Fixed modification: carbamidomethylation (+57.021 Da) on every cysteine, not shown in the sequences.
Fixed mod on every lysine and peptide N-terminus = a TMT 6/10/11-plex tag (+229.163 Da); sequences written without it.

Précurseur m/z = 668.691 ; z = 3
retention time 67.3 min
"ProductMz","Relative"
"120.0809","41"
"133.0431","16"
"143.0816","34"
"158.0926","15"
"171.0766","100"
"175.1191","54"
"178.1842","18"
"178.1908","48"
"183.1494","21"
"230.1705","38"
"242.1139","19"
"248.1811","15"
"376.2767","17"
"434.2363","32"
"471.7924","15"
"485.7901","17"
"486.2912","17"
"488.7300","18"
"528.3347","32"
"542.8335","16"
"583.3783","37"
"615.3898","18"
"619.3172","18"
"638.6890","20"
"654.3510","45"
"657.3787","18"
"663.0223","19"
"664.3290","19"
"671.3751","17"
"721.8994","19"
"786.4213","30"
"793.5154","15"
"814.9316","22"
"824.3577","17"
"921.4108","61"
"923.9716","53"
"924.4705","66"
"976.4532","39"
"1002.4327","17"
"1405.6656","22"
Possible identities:
  TIRPICLPCTEGTTR (0.90)
Chemical formula: C81[13C]4H147N24[15N]O26S2 | Calculated mass: 2003.0495 Da | Matched intensity: 31% | Bond coverage: 6 of 14 | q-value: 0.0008 | From protein: Complement factor B (CFB, P00751) | Protein positions: 591-605 | Peptide ends: one end was not made by the enzyme | Order not shown by the fragments: T1-C6, T10-E11, G12-T14
Labelled peaks: [(133.0431, "immonium C(cam)"), (158.0926, "y1-NH3"), (175.1191, "y1"), (230.1705, "cleaved tag"), (434.2363, "y4"), (485.7901, "b6(2+)"), (486.2912, "b6(2+) isotope"), (583.3783, "b3-NH3"), (663.0223, "prec-NH3(3+)"), (664.3290, "y6"), (793.5154, "b5-NH3"), (824.3577, "y7"), (921.4108, "y8")]

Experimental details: The sample was obtained from Homo sapiens. Enzyme used for proteolysis: trypsin. Acquired on Q Exactive with HCD.